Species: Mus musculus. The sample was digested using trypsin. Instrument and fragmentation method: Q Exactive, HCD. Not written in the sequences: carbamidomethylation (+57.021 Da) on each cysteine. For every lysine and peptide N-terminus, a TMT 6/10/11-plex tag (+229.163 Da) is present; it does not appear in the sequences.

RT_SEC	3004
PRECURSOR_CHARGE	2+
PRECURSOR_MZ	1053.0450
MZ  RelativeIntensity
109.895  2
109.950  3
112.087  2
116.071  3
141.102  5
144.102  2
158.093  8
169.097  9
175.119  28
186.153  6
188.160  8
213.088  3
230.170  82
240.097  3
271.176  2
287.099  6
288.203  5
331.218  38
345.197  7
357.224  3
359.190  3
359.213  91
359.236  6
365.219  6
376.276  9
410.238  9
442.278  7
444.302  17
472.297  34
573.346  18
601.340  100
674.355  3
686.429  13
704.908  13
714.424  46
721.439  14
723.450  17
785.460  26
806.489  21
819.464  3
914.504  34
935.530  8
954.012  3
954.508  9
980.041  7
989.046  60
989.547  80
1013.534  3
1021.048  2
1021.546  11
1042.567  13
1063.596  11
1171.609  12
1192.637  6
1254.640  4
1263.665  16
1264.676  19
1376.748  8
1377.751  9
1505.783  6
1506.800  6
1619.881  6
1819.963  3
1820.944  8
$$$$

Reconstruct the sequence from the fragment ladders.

The 2+ precursor at m/z 1053.0450 corresponds to a neutral mass of 2104.075 Da.

y ladder, starting at 19.018 for water plus a proton, read from the C-terminus:
y1 175.119: +156.101 = R
y2 288.203: +113.084 = L/I
y3 359.236: +71.033 = A
From the final y ion to the whole peptide (MH+): 1745.85 = a gap, not read here

b-ion series, N-terminus onward, starting at 1.007 (a proton):
b1 359.213: +358.206 = E with the terminal +229.16
b2 472.297: +113.084 = L/I
b3 601.340: +129.043 = E
b4 714.424: +113.084 = L/I
b5 785.460: +71.036 = A
b6 914.504: +129.044 = E
b7 1042.567: +128.063 = Q
b8 1171.609: +129.042 = E

Joining the ladders at b 1171.609 and y 359.236: 575.25 = a gap, not read here

Combined: ELELAEQE[575.25 Da]ALR. These steps give only the mass of each gap. L is written for L/I.

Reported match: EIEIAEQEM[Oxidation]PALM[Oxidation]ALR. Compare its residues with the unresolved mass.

M[Oxidation]PALM[Oxidation] weighs 575.245, for the gap of 575.25.
Its calculated mass is 2104.075 Da, and the precursor gives 2104.075.

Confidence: near certain
Peak identities: imm R-NH3 112.087, int. PA-CO 141.102, y1-NH3+ 158.093, int. PA 169.097, y1+ 175.119, whole tag 230.170, y2-NH3+ 271.176, y2+ 288.203, a1+ 331.218, b1+ 359.213, y3+ 359.236, y4-CH4SO+ 442.278, a2+ 444.302, b2+ 472.297, a3+ 573.346, b3+ 601.340, a4+ 686.429, b4+ 714.424, y7-CH4SO+ 723.450, b5+ 785.460, b6+ 914.504, parent-CH4SO++ 1021.048, b7+ 1042.567, b8+ 1171.609, b9-CH4SO+ 1254.640